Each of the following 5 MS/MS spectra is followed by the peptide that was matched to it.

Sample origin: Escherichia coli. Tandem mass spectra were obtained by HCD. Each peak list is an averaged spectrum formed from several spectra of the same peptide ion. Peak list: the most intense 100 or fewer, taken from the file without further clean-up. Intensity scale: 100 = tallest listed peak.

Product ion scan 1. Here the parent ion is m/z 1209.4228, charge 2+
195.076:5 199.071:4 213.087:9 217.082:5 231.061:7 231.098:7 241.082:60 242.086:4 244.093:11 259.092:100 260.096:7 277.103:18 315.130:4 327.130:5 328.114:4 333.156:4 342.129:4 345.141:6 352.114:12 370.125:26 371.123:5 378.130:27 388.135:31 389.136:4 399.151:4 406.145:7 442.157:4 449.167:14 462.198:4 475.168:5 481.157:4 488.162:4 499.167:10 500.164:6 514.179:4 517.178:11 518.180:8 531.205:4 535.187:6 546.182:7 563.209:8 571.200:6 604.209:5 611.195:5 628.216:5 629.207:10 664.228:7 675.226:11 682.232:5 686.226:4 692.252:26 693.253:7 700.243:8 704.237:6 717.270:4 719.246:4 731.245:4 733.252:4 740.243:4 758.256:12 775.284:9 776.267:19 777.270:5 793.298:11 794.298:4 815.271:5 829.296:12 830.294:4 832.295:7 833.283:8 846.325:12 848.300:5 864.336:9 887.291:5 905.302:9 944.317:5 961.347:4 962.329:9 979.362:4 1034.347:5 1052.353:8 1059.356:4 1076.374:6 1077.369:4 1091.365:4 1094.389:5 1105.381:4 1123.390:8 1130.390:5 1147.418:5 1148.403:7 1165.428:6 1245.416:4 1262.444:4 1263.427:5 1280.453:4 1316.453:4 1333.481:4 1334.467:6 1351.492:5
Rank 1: DDFAN[Deamidated]ETADDAEAGDSEEEEEE (confidence 90%)
Stretches of unproven order: N5-E12, G14-E17
What each peak is: 277.103 (y2); 406.145 (y3); 535.187 (y4); 664.228 (y5); 1052.353 (y9); 1123.390 (y10); 231.061 (b2); 378.130 (b3); 449.167 (b4); 259.092 (y2-H2O); 388.135 (y3-H2O); 517.178 (y4-H2O); 1034.347 (y9-H2O); 1105.381 (y10-H2O); 546.182 (b5-H2O); 675.226 (b6-H2O); 776.267 (b7-H2O); 848.300 (b8-NH3); 962.329 (b9-H2O); 1148.403 (b11-H2O); 244.093 (AGD internal); 389.136 (GDSE internal); 475.168 (SEEE internal); 260.096 (y2-H2O+i); 518.180 (y4-H2O+i); 777.270 (b7-H2O+i)

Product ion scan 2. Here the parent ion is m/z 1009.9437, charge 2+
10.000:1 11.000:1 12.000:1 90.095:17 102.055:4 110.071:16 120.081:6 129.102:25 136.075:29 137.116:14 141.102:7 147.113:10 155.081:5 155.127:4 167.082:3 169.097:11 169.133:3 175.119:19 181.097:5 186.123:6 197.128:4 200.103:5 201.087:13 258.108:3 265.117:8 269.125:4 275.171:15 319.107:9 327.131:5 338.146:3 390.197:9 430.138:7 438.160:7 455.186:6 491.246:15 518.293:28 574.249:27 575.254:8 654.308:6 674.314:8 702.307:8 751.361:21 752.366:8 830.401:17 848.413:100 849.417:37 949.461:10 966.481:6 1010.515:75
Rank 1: AQGN[Deamidated]M[Oxidation]PAYGYTPPYTDGAK (confidence 98%)
Stretches of unproven order: A1-Q2, G3-Y10, G17-A18
What each peak is: 147.113 (y1); 275.171 (y3); 390.197 (y4); 491.246 (y5); 654.308 (y6); 751.361 (y7); 848.413 (y8); 949.461 (y9); 200.103 (b2); 129.102 (y1-H2O); 830.401 (y8-H2O); 455.186 (b5-CH4SO); 141.102 (PA-CO internal); 169.097 (PA internal); 265.117 (YT internal); 574.249 (PPYTD internal); 136.075 (imm(Y)); 575.254 (PPYTD internal+i); 752.366 (y7+i); 849.417 (y8+i)

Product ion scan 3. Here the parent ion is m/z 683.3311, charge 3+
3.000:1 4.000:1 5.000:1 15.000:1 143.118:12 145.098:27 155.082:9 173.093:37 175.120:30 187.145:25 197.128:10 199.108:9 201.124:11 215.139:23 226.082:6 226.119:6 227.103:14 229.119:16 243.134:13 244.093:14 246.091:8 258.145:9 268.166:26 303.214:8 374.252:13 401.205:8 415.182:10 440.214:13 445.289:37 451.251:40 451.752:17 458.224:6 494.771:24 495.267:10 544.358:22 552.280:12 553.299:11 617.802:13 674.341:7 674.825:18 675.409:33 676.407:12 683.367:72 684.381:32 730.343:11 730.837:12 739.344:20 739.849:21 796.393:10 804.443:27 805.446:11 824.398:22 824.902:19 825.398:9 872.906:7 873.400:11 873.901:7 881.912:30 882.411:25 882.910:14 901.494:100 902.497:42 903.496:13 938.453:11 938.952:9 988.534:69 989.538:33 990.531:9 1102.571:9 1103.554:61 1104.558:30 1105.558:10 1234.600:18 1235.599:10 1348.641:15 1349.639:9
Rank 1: ATIDGLENMN[Deamidated]SPEMVAAKR (confidence 99%)
Stretches of unproven order: A1-T2, E13-M14
What each peak is: 175.120 (y1); 303.214 (y2); 374.252 (y3); 445.289 (y4); 544.358 (y5); 804.443 (y7); 901.494 (y8); 451.251 (y8^2); 988.534 (y9); 494.771 (y9^2); 1103.554 (y10); 552.280 (y10^2); 1234.600 (y11); 617.802 (y11^2); 1348.641 (y12); 674.825 (y12^2); 739.344 (y13^2); 824.398 (y15^2); 881.912 (y16^2); 938.453 (y17^2); 173.093 (b2); 401.205 (b4); 458.224 (b5); 730.343 (y13-H2O^2); 730.837 (y13-NH3^2); 872.906 (y16-H2O^2); 873.400 (y16-NH3^2); 155.082 (b2-H2O); 268.166 (b3-H2O); 440.214 (b5-H2O); 553.299 (b6-H2O); 796.393 (b8-H2O); 145.098 (a2); 187.145 (TI-CO internal); 197.128 (TI-H2O internal); 199.108 (PE-CO internal); 201.124 (ID-CO internal); 215.139 (TI internal); 226.082 (EN-H2O internal); 227.103 (PE internal); 229.119 (ID internal); 243.134 (LE internal); 244.093 (EN internal); 246.091 (NM internal); 415.182 (DGLE internal); 451.752 (y8^2+i); 495.267 (y9^2+i); 739.849 (y13^2+i); 805.446 (y7+i); 824.902 (y15^2+i); 825.398 (y15^2+2i); 873.901 (y16-NH3^2+i); 882.411 (y16^2+i); 882.910 (y16^2+2i); 902.497 (y8+i); 903.496 (y8+2i); 938.952 (y17^2+i); 989.538 (y9+i); 990.531 (y9+2i); 1104.558 (y10+i); 1105.558 (y10+2i); 1235.599 (y11+i); 1349.639 (y12+i)

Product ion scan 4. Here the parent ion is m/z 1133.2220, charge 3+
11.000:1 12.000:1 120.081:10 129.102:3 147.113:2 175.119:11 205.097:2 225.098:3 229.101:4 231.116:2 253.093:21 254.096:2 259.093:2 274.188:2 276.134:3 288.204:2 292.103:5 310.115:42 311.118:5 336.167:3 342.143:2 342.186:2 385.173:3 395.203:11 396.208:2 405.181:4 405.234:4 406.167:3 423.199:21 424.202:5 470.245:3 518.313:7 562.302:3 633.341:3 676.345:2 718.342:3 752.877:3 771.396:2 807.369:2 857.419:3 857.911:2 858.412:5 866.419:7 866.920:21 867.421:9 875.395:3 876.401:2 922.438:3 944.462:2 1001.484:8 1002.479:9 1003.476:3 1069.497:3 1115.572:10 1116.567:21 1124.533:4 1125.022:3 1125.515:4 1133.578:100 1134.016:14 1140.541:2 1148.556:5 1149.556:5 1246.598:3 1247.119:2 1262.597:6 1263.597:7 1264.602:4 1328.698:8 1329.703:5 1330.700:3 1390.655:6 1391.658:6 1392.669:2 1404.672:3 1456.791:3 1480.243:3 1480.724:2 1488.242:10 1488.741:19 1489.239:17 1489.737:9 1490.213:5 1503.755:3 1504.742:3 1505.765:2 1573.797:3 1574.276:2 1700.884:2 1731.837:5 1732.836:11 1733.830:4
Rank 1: DHGLPATDVYAMAQVEGADKPLSNLQNGQMVK (confidence 90%)
Stretches of unproven order: D1-H2, P5-D8, V9-Y10, M12-D19, P21-Q26, G28-V31
What each peak is: 147.113 (y1); 562.302 (y5); 676.345 (y6); 1328.698 (y12); 1456.791 (y13); 1488.242 (y28^2); 253.093 (b2); 310.115 (b3); 423.199 (b4); 807.369 (b8); 1069.497 (b10); 1140.541 (b11); 129.102 (y1-H2O); 292.103 (b3-H2O); 225.098 (a2); 395.203 (a4); 385.173 (PATD internal); 254.096 (b2+i); 311.118 (b3+i); 396.208 (a4+i); 424.202 (b4+i); 1329.703 (y12+i); 1330.700 (y12+2i); 1488.741 (y28^2+i); 1489.239 (y28^2+2i); 1489.737 (y28^2+3i)

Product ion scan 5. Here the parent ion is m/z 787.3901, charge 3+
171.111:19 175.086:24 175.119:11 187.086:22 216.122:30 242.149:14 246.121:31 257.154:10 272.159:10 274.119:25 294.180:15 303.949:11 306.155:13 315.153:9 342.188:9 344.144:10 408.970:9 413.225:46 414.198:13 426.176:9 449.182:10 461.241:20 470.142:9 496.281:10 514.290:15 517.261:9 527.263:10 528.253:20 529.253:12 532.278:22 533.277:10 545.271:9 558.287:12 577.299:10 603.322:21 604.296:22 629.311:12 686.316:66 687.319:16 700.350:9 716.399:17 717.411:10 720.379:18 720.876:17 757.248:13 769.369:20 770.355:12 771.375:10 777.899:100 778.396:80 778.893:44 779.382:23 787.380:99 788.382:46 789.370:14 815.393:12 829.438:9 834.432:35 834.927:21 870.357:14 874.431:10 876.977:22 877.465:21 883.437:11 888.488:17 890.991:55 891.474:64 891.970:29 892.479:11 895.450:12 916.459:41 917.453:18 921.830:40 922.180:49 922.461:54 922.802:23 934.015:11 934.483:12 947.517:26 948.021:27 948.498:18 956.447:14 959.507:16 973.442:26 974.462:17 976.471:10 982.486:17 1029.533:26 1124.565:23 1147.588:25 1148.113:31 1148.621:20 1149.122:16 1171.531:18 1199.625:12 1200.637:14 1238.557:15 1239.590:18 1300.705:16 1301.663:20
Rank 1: AVAYQAYQVEDYATALAAWQK (confidence 90%)
Stretches of unproven order: A1-V2, Y4-A6, Y7-Q8, V9-D11, T14-A15, W19-K21
What each peak is: 461.241 (y3); 532.278 (y4); 603.322 (y5); 716.399 (y6); 888.488 (y8); 959.507 (y9); 171.111 (b2); 242.149 (b3); 604.296 (b6); 895.450 (b8); 1238.557 (b11); 257.154 (y2-H2O); 976.471 (b9-H2O); 787.380 (precursor^3); 533.277 (y4+i); 717.411 (y6+i)